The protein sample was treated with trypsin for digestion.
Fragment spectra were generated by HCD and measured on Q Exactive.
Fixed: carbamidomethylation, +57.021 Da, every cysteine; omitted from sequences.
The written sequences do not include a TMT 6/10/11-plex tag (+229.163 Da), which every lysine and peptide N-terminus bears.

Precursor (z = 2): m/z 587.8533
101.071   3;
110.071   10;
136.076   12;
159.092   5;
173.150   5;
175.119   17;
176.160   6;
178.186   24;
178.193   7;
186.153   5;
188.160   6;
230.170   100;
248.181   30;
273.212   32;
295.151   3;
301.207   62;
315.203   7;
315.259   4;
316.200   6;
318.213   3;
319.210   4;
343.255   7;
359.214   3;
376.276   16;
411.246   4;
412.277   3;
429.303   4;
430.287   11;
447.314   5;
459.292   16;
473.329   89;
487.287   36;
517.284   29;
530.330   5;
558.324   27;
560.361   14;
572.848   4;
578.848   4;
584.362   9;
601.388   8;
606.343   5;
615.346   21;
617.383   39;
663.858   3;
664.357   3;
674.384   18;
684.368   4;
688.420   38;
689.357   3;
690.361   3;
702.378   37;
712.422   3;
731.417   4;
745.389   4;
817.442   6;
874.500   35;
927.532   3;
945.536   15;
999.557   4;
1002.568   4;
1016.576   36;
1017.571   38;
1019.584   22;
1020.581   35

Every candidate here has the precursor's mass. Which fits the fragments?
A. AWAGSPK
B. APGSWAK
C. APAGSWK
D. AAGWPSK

Choose A, AWAGSPK. Matching the b and y ions to the spectrum gives 11 for A, 4 for B, 3 for C and 5 for D.

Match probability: 99%
Fragment assignments: 376.276 -> y1; 473.329 -> y2; 560.361 -> y3; 617.383 -> y4; 688.420 -> y5; 874.500 -> y6; 301.207 -> b1; 487.287 -> b2; 558.324 -> b3; 615.346 -> b4; 702.378 -> b5; 684.368 -> b5-H2O; 273.212 -> a1; 459.292 -> a2; 530.330 -> a3; 674.384 -> a5; 578.848 -> prec-H2O++; 159.092 -> W immonium; 230.170 -> tag ion